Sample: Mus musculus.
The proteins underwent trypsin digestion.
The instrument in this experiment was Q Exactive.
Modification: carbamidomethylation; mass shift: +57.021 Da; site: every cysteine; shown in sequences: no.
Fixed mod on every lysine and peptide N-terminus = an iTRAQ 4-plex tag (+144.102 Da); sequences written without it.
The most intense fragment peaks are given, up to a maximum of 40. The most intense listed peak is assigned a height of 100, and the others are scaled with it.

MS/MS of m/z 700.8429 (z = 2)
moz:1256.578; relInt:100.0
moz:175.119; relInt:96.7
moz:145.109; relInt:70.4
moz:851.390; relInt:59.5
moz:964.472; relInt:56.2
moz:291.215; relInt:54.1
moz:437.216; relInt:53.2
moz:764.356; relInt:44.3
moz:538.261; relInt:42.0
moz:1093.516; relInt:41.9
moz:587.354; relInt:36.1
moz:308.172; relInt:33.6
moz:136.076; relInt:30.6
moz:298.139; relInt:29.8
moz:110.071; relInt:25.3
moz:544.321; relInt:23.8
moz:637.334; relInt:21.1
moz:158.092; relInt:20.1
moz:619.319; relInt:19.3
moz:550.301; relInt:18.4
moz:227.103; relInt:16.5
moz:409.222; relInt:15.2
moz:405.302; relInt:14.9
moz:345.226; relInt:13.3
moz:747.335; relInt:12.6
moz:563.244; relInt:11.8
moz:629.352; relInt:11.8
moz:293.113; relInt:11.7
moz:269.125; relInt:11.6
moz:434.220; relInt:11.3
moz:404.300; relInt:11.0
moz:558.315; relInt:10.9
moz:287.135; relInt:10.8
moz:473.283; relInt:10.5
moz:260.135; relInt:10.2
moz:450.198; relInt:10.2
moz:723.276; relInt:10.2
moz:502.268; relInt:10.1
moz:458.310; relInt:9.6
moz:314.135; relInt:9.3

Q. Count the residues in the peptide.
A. Its length is 10 residues.

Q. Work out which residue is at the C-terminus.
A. It is arginine (R).

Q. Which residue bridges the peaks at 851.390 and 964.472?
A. They sit 113.082 apart, and that matches leucine or isoleucine (L/I) (residue mass 113.084).

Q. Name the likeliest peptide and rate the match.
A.
#1 YEISPEAYER: confident

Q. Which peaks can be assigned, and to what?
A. {"Y immonium": 136.076, "tag ion": 145.109, "y1-NH3": 158.092, "y1": 175.119, "int PE": 227.103, "y2-NH3": 287.135, "int YE": 293.113, "int PEA": 298.139, "b1": 308.172, "int SPE": 314.135, "a2": 409.222, "b2": 437.216, "y3-NH3": 450.198, "y4": 538.261, "b3": 550.301, "b4-H2O": 619.319, "b4": 637.334, "y6-NH3": 747.335, "y6": 764.356, "y7": 851.390, "y8": 964.472, "y9": 1093.516}

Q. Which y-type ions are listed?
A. y1, y4, y6, y7, y8 and y9.